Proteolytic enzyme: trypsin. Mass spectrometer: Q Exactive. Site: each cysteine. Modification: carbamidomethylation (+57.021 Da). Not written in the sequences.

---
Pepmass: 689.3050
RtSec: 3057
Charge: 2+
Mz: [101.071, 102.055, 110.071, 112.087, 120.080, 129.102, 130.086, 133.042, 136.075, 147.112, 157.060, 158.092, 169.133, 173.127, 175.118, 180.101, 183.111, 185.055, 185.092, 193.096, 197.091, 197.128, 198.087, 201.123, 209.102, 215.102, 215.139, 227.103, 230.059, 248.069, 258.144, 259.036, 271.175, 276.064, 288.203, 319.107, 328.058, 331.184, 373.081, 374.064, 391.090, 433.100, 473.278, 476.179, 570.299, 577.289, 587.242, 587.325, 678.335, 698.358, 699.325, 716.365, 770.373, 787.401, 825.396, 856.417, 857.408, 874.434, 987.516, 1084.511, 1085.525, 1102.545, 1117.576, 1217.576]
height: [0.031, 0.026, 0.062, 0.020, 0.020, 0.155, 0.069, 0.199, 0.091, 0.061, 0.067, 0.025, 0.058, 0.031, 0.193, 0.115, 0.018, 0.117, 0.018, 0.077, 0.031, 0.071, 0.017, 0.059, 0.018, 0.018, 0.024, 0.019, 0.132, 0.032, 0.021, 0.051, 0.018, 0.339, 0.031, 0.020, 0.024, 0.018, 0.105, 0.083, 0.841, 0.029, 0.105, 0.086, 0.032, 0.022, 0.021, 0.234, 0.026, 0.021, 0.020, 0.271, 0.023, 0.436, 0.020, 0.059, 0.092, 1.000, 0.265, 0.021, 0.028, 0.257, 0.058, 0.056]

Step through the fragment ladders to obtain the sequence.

The precursor is at m/z 689.3050, its charge is 2+, and its neutral mass is 1376.595 Da.

y series, C-terminal residue first, counted from water plus a proton (19.018):
y1 175.118: +156.100 = R
y2 288.203: +113.085 = L/I
y4 473.278: +185.075 = possibly A + N, or G + Q
y5 587.325: +114.047 = N
y6 716.365: +129.040 = E
y7 787.401: +71.036 = A
y8 874.434: +87.033 = S
y9 987.516: +113.082 = L/I
y10 1102.545: +115.029 = D
y11 1217.576: +115.031 = D
MH+ minus the last y ion: 160.03 = C(+57.02)

b ladder as read from the N-terminus, with a proton (1.007) as the base:
b2 276.064: +275.057 = possibly C(+57.02) + D
b3 391.090: +115.026 = D

Together the steps give CDDLSAEN[gap 185.075]LR, with each open stretch written as its mass. Each L may be isoleucine.

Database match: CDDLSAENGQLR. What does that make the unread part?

GQ weighs 185.080, for the gap of 185.075.
The whole peptide comes to 1376.599 Da, against 1376.595 measured.

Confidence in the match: firm, 99%
Fragment matches: 175.118 [y1]; 288.203 [y2]; 473.278 [y4]; 587.325 [y5]; 716.365 [y6]; 787.401 [y7]; 874.434 [y8]; 987.516 [y9]; 1102.545 [y10]; 1217.576 [y11]; 276.064 [b2]; 391.090 [b3]; 158.092 [y1-NH3]; 271.175 [y2-NH3]; 570.299 [y5-NH3]; 698.358 [y6-H2O]; 770.373 [y7-NH3]; 856.417 [y8-H2O]; 857.408 [y8-NH3]; 1085.525 [y10-NH3]; 373.081 [b3-H2O]; 133.042 [a1]; 248.069 [a2]; 173.127 [int LS-CO]; 183.111 [int LS-H2O]; 201.123 [int LS]; 101.071 [immonium Q]; 102.055 [immonium E]; 112.087 [immonium R-NH3]